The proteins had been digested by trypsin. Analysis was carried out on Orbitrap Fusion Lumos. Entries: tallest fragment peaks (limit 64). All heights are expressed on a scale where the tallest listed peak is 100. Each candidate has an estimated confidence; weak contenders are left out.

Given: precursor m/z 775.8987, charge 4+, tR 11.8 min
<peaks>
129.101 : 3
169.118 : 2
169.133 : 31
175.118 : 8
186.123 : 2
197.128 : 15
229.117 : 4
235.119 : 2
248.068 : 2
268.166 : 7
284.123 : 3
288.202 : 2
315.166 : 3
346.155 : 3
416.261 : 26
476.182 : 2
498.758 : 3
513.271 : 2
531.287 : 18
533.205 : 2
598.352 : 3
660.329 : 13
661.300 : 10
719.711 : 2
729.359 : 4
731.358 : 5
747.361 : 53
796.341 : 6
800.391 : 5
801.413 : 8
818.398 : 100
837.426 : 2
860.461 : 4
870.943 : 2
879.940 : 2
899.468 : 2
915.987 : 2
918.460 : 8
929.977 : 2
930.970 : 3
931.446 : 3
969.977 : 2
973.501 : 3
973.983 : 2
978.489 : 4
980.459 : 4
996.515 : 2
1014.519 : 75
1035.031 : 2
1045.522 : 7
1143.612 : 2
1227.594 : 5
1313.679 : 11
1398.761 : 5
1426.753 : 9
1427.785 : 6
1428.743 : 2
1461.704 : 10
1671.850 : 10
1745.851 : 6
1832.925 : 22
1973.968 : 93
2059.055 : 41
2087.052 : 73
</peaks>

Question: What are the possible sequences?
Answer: LDSC[Carbamidomethyl]GKPGELGLPHPLSTGGLPVASEDGALR (99%)

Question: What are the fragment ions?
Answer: [(818.398, "y8"), (1973.968, "b20"), (1014.519, "y10"), (2087.052, "b21"), (747.361, "y7"), (2059.055, "a21"), (169.133, "int. PV-CO"), (416.261, "y4"), (531.287, "y5"), (197.128, "int. PV"), (660.329, "y6"), (1461.704, "b14"), (1671.850, "b16"), (661.300, "b6"), (175.118, "y1"), (268.166, "int. GLP"), (800.391, "y8-H2O"), (1227.594, "b12"), (731.358, "b14++"), (229.117, "b2"), (978.489, "b20-H2O++"), (498.758, "y10-H2O++"), (284.123, "int. PGE"), (346.155, "int. C[Carbamidomethyl]GK"), (235.119, "int. PH"), (186.123, "int. GK"), (248.068, "int. SC[Carbamidomethyl]"), (1035.031, "b21-H2O++"), (288.202, "y2"), (1143.612, "y23++"), (870.943, "b17-H2O++"), (533.205, "b5"), (476.182, "b4"), (879.940, "b17++")]

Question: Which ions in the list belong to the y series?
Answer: y1, y2, y4, y5, y6, y7, y8, y10 and y23.

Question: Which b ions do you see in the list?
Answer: b2, b4, b5, b6, b12, b14, b16, b17, b20 and b21.

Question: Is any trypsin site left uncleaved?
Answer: No, none.